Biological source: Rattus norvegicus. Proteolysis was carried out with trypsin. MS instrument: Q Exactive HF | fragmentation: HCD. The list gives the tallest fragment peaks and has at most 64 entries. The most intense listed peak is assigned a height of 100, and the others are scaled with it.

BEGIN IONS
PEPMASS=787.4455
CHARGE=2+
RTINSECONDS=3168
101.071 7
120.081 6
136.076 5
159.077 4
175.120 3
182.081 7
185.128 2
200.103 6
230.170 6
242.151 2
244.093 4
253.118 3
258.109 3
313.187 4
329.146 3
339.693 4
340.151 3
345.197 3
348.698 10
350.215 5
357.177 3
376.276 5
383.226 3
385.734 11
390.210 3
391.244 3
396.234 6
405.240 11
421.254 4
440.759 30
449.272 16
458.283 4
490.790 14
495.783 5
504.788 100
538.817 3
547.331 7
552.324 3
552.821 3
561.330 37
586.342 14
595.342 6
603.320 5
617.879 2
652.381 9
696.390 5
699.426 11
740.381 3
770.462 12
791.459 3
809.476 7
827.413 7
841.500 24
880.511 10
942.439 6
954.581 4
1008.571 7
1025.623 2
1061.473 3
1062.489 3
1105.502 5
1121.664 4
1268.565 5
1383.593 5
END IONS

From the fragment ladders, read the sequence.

The neutral mass is 1572.876 Da for the 2+ precursor at m/z 787.4455.

Take water plus a proton (19.018) as the start and read the y series from the C-terminus:
y1 182.081: +163.063 = Y
y2 253.118: +71.037 = A
y3 340.151: +87.033 = S
Delta mass, final y ion to intact peptide (MH+): 1233.73 = residues not identified by this step

In the b series, reading runs from the N-terminus and begins at a proton (1.007):
b1 345.197: +344.190 = D with the terminal +229.16
b2 458.283: +113.086 = L/I
b3 595.342: +137.059 = H
b4 696.390: +101.048 = T
b5 809.476: +113.086 = L/I
b6 880.511: +71.035 = A
b7 1008.571: +128.060 = Q
b8 1121.664: +113.093 = L/I

The complement of y 340.151 lies 113.08 from b 1121.664: L/I

The peptide [+229.1629]-DIHTLAQLISAY is the match, with a theoretical mass of 1572.871 Da. The steps do not tell L from I, so the letters chosen there are not shown by the ladders.

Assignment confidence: confident
Peak annotations:
mz,ion
101.07,imm Q
136.08,imm Y
159.08,int. SA
182.08,y1
185.13,int. LA
200.10,int. AQ
230.17,cleaved tag
242.15,int. QL
253.12,y2
313.19,int. LAQ
340.15,y3
345.20,b1
440.76,b6++
458.28,b2
495.78,b7-H2O++
504.79,b7++
552.32,b8-H2O++
552.82,b8-NH3++
561.33,b8++
595.34,b3
617.88,b9++
652.38,b10-H2O++
696.39,b4
791.46,b5-H2O
809.48,b5
880.51,b6
1008.57,b7
1121.66,b8